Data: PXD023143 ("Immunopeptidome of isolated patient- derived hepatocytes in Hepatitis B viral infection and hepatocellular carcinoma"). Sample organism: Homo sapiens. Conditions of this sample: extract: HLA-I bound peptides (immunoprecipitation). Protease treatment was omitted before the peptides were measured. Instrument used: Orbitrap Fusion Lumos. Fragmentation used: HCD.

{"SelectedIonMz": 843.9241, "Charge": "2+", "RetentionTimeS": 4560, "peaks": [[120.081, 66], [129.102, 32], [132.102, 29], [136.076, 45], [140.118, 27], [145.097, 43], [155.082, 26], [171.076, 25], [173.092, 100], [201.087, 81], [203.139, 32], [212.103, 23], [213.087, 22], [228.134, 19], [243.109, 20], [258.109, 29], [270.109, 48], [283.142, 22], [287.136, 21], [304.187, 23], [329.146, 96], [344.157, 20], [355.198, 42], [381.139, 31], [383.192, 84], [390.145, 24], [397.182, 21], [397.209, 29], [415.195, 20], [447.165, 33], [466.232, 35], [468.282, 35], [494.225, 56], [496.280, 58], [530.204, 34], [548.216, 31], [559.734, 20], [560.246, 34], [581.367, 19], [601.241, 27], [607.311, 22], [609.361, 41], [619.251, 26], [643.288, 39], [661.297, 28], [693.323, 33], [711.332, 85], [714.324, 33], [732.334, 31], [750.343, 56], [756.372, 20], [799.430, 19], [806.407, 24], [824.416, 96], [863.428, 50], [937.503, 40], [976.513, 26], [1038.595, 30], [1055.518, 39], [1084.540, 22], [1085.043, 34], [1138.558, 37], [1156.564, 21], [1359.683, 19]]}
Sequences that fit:
1) AEQPDGLILGM[Oxidation]GGQTAL [near certain, 99%]
Formula: C71H119N19O26S; Precursor error: +2.5 ppm; Matched intensity: 48%; Bonds covered: 9 of 16; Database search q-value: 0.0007; Protein match: Carbamoyl-phosphate synthase [ammonia], mitochondrial (CPS1, P31327); Protein positions: 498-514; Observed mass: 1685.834 Da; Order not fixed by the main ion series: A1-E2, P4-L7, M11-Q14
Explained peaks:
- y1, 132.102
- y2, 203.139
- y3, 304.187
- y7, 693.323
- y8, 750.343
- y9, 863.428
- y10, 976.513
- b2, 201.087
- b3, 329.146
- b7, 711.332
- b8, 824.416
- b9, 937.503
- y8-H2O, 732.334
- y9-CH4SO, 799.430
- b8-H2O, 806.407
- a2, 173.092
- int(GGQ), 243.109
- int(PDG), 270.109
- int(GQT), 287.136
- int(GGQT), 344.157
- int(PDGL), 383.192
- int(M[Oxidation]GGQ), 390.145
- int(PDGLI), 496.280
- int(PDGLIL), 609.361